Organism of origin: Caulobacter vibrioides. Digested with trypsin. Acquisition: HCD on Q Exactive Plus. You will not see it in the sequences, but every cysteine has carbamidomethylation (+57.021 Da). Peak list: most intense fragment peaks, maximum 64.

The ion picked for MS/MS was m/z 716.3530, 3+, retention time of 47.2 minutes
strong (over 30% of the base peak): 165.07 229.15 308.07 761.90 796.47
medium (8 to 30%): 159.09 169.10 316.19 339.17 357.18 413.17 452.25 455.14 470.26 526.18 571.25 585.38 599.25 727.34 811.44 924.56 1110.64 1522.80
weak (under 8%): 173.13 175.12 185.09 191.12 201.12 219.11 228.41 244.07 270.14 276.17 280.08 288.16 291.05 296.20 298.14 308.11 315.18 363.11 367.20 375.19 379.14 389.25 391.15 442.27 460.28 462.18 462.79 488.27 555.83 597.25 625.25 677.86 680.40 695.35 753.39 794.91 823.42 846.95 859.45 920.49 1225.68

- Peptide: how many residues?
  It contains 18 residues.

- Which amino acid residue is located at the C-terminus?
  Arginine (R).

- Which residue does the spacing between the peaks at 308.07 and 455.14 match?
  They sit 147.07 apart, and that matches phenylalanine (F) (residue mass 147.07).

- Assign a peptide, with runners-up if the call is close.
  M(ox)CFAVPAEDWKPNPVLTR
Estimated confidence: high, 99%

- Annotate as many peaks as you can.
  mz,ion
159.09,immonium W
169.10,int(PA)
175.12,y1
191.12,int(FA-28)
219.11,int(FA)
244.07,b2-64
276.17,y2
280.08,a2
308.07,b2
308.11,int(CF)
315.18,int(WK)
379.14,int(CFA)
389.25,y3
391.15,b3-64
413.17,int(PAED)
455.14,b3
462.18,b4-64
462.79,y8^2
526.18,b4
555.83,y9^2
585.38,y5
597.25,a5
599.25,int(PAEDW)
625.25,b5
677.86,y11^2
727.34,int(PAEDWK)
753.39,y13-17^2
761.90,y13^2
796.47,y7
811.44,y14^2
846.95,y15^2
920.49,y16^2
924.56,y8
1110.64,y9
1225.68,y10
1522.80,y13